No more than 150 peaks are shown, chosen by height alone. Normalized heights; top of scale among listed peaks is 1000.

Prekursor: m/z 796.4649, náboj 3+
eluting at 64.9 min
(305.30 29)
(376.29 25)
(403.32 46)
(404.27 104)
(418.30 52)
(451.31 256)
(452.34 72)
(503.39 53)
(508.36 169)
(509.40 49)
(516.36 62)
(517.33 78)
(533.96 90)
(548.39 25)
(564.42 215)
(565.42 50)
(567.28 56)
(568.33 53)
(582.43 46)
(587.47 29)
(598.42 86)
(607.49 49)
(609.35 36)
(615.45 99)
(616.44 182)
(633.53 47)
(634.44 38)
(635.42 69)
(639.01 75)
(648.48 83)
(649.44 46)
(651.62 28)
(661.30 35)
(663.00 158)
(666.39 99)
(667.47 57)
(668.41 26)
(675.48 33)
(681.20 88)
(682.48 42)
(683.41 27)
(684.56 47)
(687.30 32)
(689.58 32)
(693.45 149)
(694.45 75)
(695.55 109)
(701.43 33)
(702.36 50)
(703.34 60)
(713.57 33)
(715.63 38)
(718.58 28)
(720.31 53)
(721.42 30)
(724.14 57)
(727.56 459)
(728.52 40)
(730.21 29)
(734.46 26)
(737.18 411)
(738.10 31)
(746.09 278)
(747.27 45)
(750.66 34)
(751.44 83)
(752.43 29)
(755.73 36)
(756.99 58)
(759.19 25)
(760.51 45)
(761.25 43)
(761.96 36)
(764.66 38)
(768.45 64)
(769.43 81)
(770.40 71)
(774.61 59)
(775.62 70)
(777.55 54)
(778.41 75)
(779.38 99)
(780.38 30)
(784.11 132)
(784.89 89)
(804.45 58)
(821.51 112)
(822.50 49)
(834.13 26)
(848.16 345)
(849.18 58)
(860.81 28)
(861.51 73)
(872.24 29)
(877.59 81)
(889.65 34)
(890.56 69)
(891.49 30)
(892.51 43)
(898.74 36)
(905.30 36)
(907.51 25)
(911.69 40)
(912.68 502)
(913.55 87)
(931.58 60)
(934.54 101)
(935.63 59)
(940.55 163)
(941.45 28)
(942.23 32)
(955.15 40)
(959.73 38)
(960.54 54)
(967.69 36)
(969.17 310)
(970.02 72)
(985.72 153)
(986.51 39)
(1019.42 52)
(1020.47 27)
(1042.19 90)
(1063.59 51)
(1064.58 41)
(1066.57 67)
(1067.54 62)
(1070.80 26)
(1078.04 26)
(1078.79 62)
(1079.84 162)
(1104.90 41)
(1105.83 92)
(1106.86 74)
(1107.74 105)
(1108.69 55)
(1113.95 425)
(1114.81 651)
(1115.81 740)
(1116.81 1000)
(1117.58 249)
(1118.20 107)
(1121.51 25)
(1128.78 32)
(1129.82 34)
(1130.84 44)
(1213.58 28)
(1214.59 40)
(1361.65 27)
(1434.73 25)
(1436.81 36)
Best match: [+304.2071]-LSEK[+304.2071]EEEIQELK[+304.2071]
Probability correct: 99%
Molecular formula: C87[13C]21H182N18[15N]6O34
Backbone bonds with an ion: 10 of 11
Observed mass: 2386.373 Da
Ion assignments:
912.68  b10^2
727.56  b7^2
848.16  b9^2
969.17  b11^2
451.31  y1
564.42  y2
616.44  b3-H2O
663.00  b6^2
985.72  y11^2
693.45  y3
784.11  b8^2
821.51  y4
934.54  y5
533.96  b4^2
598.42  b5^2
877.59  y9^2
694.45  y3+i
452.34  y1+i
935.63  y5+i
418.30  b1
1063.59  y6
565.42  y2+i
822.50  y4+i
1064.58  y6+i

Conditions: Source species: Homo sapiens. The proteins underwent trypsin digestion. Data were collected with CID fragmentation on Orbitrap Eclipse. Fragment tolerance: 0.5 m/z.